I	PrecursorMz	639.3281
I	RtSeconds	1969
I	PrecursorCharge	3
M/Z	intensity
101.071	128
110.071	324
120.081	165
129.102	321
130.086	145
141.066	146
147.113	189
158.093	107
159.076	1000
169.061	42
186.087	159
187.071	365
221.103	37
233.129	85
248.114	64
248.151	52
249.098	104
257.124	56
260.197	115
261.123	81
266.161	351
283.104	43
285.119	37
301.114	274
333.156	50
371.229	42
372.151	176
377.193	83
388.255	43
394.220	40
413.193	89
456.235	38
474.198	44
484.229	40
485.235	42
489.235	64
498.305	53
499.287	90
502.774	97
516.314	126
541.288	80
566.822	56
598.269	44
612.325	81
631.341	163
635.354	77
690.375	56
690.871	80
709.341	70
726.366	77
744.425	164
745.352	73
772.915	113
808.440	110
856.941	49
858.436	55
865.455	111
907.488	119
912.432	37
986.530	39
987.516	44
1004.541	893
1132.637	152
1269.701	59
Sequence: DANAFQHKPYLDQQLK
Probability: 50%
Not ruled out: DANAFQHKPYLDQQIK [50%]
Leucine and isoleucine cannot be told apart here.
Peaks accounted for (best match): 101.071 = imm(Q), 110.071 = imm(H), 120.081 = imm(F), 129.102 = y(1)-H2O, 130.086 = y(1)-NH3, 147.113 = y(1), 158.093 = int(AN-CO), 159.076 = a(2), 169.061 = b(2)-H2O, 186.087 = int(AN), 187.071 = b(2), 233.129 = int(PY-CO), 257.124 = int(QQ), 260.197 = y(2), 261.123 = int(PY), 266.161 = int(HK), 283.104 = b(3)-H2O, 301.114 = b(3), 333.156 = int(NAF), 371.229 = y(3)-NH3, 372.151 = b(4), 388.255 = y(3), 394.220 = int(QHK), 413.193 = int(FQH), 484.229 = int(AFQH), 485.235 = int(LDQQ), 489.235 = int(PYLD), 498.305 = y(4)-H2O, 499.287 = y(4)-NH3, 502.774 = y(8)++, 516.314 = y(4), 541.288 = int(FQHK), 566.822 = y(9)++, 631.341 = y(5), 635.354 = y(10)++, 690.375 = y(11)-H2O++, 690.871 = y(11)-NH3++, 744.425 = y(6), 745.352 = int(PYLDQQ), 772.915 = y(12)++, 808.440 = y(13)++, 856.941 = y(14)-NH3++, 865.455 = y(14)++, 907.488 = y(7), 912.432 = b(8), 986.530 = y(8)-H2O, 987.516 = y(8)-NH3, 1004.541 = y(8), 1132.637 = y(9), 1269.701 = y(10)

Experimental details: Cleaved with trypsin. Fragmentation used: HCD.